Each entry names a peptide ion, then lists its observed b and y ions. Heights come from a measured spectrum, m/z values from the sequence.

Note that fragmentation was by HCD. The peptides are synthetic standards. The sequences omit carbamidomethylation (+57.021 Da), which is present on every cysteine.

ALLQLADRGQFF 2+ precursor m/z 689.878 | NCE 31
picco 166.086: 15.0 y1
picco 185.128: 71.0 b2
picco 298.213: 34.0 b3
picco 313.155: 34.0 y2
picco 426.271: 20.0 b4
picco 533.804: 5.0 b10^2
picco 539.355: 6.0 b5
picco 541.275: 4.0 y9^2
picco 654.336: 14.0 y5
picco 769.363: 32.0 y6
picco 840.400: 92.0 y7
picco 881.520: 7.0 b8
picco 938.542: 6.0 b9
picco 953.484: 100.0 y8
picco 1066.600: 47.0 b10
picco 1081.542: 55.0 y9
picco 1194.627: 28.0 y10
picco 1213.669: 5.0 b11

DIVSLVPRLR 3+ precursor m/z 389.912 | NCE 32
picco 175.119: 13.0 y1
picco 229.118: 11.6 b2
picco 271.182: 11.6 y4^2
picco 288.203: 2.9 y2
picco 320.716: 7.2 y5^2
picco 377.258: 8.7 y6^2
picco 420.774: 68.1 y7^2
picco 470.309: 100.0 y8^2
picco 541.357: 27.5 y4
picco 640.425: 7.2 y5
picco 753.509: 4.3 y6
picco 840.541: 7.2 y7

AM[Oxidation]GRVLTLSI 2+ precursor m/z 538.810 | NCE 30
picco 132.102: 36.0 y1
picco 219.080: 3.0 b2
picco 219.134: 100.0 y2
picco 322.681: 3.0 b6^2
picco 332.218: 6.0 y3
picco 373.205: 19.0 b7^2
picco 429.747: 9.0 b8^2
picco 433.266: 2.0 y4
picco 473.263: 15.0 b9^2
picco 503.292: 6.0 y9^2
picco 531.271: 3.0 b5
picco 644.355: 25.0 b6
picco 745.403: 43.0 b7
picco 858.487: 82.0 b8
picco 945.519: 28.0 b9

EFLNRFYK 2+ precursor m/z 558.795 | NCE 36
picco 147.113: 41.0 y1
picco 277.118: 22.0 b2
picco 310.176: 19.0 y2
picco 364.198: 2.0 y5^2
picco 420.740: 10.0 y6^2
picco 457.245: 8.0 y3
picco 494.274: 14.0 y7^2
picco 613.346: 14.0 y4
picco 660.346: 24.0 b5
picco 727.389: 74.0 y5
picco 807.415: 18.0 b6
picco 840.473: 100.0 y6
picco 970.478: 17.0 b7
picco 987.541: 14.0 y7

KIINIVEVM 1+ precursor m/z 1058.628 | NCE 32
picco 249.127: 9.0 y2
picco 355.270: 30.0 b3
picco 469.313: 27.0 b4
picco 582.397: 100.0 b5
picco 681.466: 84.0 b6
picco 810.508: 68.0 b7
picco 909.577: 75.0 b8

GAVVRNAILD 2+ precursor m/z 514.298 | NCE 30
picco 129.066: 2.0 b2
picco 134.045: 7.0 y1
picco 228.134: 11.0 b3
picco 247.129: 46.0 y2
picco 299.177: 8.0 b6^2
picco 334.696: 15.0 b7^2
picco 360.213: 1.0 y3
picco 391.238: 5.0 b8^2
picco 483.304: 3.0 b5
picco 597.347: 3.0 b6
picco 668.384: 36.0 b7
picco 701.394: 5.0 y6
picco 781.468: 100.0 b8
picco 800.462: 17.0 y7
picco 894.552: 7.0 b9
picco 899.531: 3.0 y8

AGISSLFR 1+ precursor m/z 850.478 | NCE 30
picco 175.119: 100.0 y1
picco 242.150: 12.0 b3
picco 322.187: 18.0 y2
picco 416.214: 26.0 b5
picco 529.298: 20.0 b6

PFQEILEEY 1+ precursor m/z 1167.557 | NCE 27
picco 245.128: 8.0 b2
picco 373.187: 40.0 b3
picco 440.166: 1.0 y3
picco 502.230: 100.0 b4
picco 553.250: 1.0 y4
picco 615.314: 72.0 b5
picco 666.334: 1.0 y5
picco 728.398: 34.0 b6
picco 857.440: 27.0 b7
picco 923.436: 2.0 y7
picco 986.483: 17.0 b8

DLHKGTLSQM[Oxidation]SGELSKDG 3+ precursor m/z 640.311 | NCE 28
picco 191.066: 21.1 y2
picco 229.118: 10.5 b2
picco 319.161: 31.6 y3
picco 366.177: 31.6 b3
picco 383.216: 10.5 b7^2
picco 406.193: 52.6 y4
picco 426.732: 10.5 b8^2
picco 470.208: 21.1 y9^2
picco 490.762: 31.6 b9^2
picco 494.272: 10.5 b4
picco 519.277: 42.1 y5
picco 534.237: 15.8 y10^2
picco 564.279: 52.6 b10^2
picco 577.753: 15.8 y11^2
picco 607.795: 26.3 b11^2
picco 636.306: 10.5 b12^2
picco 648.320: 15.8 y6
picco 652.341: 10.5 b6
picco 700.827: 26.3 b13^2
picco 705.341: 47.4 y7
picco 757.369: 26.3 b14^2
picco 765.425: 21.1 b7
picco 777.377: 21.1 y15^2
picco 792.373: 100.0 y8
picco 800.885: 21.1 b15^2
picco 845.907: 26.3 y16^2
picco 852.457: 26.3 b8
picco 864.933: 10.5 b16^2
picco 939.409: 42.1 y9
picco 980.516: 15.8 b9
picco 1154.499: 5.3 y11

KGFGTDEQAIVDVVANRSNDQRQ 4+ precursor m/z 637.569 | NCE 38
picco 147.076: 15.0 y1
picco 186.124: 2.0 b2
picco 303.178: 23.0 y2
picco 333.192: 4.0 b3
picco 368.169: 5.0 b7^2
picco 390.214: 2.0 b4
picco 431.236: 100.0 y3
picco 452.223: 2.0 y7^2
picco 467.717: 6.0 b9^2
picco 491.261: 6.0 b5
picco 509.245: 6.0 y8^2
picco 544.763: 21.0 y9^2
picco 546.263: 2.0 y4
picco 594.297: 36.0 y10^2
picco 606.288: 26.0 b6
picco 643.832: 62.0 y11^2
picco 660.306: 4.0 y5
picco 701.345: 81.0 y12^2
picco 706.347: 2.0 b20^3
picco 735.331: 21.0 b7
picco 747.338: 9.0 y6
picco 750.879: 68.0 y13^2
picco 807.421: 17.0 y14^2
picco 842.940: 10.0 y15^2
picco 863.389: 25.0 b8
picco 934.427: 47.0 b9
picco 1047.510: 10.0 b10
picco 1261.606: 2.0 b12

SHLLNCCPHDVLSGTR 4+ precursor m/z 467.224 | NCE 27
picco 175.119: 10.0 y1
picco 210.614: 6.0 y4^2
picco 225.098: 23.0 b2
picco 276.167: 3.0 y2
picco 333.188: 28.0 y3
picco 338.182: 20.0 b3
picco 363.174: 10.0 b6^2
picco 374.203: 4.0 y7^2
picco 420.220: 100.0 y4
picco 442.733: 9.0 y8^2
picco 451.266: 12.0 b4
picco 491.259: 23.0 y9^2
picco 533.304: 7.0 y5
picco 565.309: 10.0 b5
picco 571.275: 3.0 y10^2
picco 617.758: 68.0 b10^2
picco 632.373: 3.0 y6
picco 667.292: 62.0 b11^2
picco 723.834: 6.0 b12^2
picco 725.340: 6.0 b6
picco 747.400: 17.0 y7
picco 981.511: 2.0 y9

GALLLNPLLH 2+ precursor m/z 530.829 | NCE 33
picco 129.066: 5.0 b2
picco 156.077: 38.0 y1
picco 242.150: 100.0 b3
picco 269.161: 33.0 y2
picco 355.234: 27.0 b4
picco 382.245: 4.0 y3
picco 468.318: 4.0 b5
picco 479.298: 80.0 y4
picco 593.341: 47.0 y5
picco 706.425: 64.0 y6
picco 819.509: 33.0 y7
picco 932.593: 4.0 y8